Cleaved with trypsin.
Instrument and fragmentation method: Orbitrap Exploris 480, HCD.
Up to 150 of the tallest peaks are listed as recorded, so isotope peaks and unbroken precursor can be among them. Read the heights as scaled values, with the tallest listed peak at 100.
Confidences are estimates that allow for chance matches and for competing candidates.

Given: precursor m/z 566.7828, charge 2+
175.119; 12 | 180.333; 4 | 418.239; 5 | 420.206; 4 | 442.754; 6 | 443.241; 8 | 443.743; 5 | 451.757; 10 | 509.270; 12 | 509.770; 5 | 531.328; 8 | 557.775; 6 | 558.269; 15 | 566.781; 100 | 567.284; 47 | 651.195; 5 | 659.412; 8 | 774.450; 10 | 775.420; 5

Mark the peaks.
175.119 y1+; 418.239 y3+; 531.328 y4+; 659.412 y5+; 774.450 y6+; 451.757 y7++; 509.270 y8++; 442.754 y7-H2O++; 443.241 y7-NH3++; 557.775 precursor-H2O++; 558.269 precursor-NH3++; 566.781 precursor++; 443.743 y7-NH3++ iso1; 509.770 y8++ iso1; 567.284 precursor++ iso1

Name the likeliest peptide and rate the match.
  DDQDKLKDR (almost certain)

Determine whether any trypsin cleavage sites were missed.
2: after K5 and K7.